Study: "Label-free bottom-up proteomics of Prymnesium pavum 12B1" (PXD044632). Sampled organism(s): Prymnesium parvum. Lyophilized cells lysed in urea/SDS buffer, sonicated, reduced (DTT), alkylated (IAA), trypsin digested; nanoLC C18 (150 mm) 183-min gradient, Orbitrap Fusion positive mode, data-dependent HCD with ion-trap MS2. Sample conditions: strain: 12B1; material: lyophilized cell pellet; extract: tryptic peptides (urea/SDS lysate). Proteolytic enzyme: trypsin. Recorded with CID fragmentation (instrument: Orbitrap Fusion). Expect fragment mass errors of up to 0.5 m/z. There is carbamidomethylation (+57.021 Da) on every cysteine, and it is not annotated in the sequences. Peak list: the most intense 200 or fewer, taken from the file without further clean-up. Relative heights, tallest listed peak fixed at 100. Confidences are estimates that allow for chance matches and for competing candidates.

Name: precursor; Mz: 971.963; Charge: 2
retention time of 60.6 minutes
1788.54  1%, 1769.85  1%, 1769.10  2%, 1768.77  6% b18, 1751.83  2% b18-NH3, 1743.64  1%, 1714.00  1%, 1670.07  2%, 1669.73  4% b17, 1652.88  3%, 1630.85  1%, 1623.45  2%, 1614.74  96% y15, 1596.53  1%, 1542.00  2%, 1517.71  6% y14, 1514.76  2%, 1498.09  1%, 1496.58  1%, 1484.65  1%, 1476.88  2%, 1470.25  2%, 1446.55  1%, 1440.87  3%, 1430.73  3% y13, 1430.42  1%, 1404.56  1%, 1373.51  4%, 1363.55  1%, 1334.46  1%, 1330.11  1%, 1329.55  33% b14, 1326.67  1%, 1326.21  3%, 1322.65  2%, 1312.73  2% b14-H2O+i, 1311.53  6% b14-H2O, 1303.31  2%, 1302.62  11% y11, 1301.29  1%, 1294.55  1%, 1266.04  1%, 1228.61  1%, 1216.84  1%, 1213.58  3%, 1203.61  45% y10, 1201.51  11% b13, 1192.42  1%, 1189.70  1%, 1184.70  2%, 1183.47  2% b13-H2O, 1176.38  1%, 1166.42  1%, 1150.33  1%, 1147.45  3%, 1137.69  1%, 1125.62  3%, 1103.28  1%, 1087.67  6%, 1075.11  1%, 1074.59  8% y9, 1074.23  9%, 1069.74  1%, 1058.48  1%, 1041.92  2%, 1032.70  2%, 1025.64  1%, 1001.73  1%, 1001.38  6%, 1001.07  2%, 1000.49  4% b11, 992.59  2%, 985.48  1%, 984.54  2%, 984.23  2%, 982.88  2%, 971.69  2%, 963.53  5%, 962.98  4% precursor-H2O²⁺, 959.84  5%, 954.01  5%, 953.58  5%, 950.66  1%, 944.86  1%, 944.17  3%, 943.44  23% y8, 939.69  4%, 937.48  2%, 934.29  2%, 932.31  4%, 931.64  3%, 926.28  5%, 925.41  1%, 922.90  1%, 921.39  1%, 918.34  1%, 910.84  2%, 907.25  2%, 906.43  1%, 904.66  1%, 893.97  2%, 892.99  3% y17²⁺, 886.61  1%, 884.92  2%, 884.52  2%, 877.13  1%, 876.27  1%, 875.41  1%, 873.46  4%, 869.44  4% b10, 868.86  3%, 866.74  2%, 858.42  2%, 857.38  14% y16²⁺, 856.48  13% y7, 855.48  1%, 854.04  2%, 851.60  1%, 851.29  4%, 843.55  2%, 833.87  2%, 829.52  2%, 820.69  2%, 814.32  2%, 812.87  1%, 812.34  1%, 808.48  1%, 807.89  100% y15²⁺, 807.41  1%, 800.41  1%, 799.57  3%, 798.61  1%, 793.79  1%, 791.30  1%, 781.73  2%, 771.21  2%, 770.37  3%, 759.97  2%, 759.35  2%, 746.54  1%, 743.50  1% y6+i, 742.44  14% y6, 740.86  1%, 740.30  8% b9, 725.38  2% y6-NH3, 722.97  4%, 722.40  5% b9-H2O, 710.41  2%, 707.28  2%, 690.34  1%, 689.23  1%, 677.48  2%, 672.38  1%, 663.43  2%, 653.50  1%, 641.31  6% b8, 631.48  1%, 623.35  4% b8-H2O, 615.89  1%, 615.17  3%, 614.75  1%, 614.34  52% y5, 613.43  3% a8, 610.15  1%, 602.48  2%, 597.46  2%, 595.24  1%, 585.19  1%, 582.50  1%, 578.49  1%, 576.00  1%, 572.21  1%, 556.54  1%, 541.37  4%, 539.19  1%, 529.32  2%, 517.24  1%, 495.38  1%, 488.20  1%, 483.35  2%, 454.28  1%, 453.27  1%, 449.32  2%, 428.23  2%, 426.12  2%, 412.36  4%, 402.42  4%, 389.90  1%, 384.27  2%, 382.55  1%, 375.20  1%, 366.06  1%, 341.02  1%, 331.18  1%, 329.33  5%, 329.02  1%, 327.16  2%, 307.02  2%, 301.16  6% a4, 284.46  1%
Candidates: {"ASAVPSGAVEMSNQPDQVR": "99%"}
Molecular formula: C79H131N25O30S | From protein: 2-oxoglutarate dehydrogenase, mitochondrial (AB1Y20_005154, A0AB34J521) | Residues: 103-121 | Measured neutral mass: 1941.911 Da | Stretches of unproven order: A1-S2, G7-A8, P15-Q17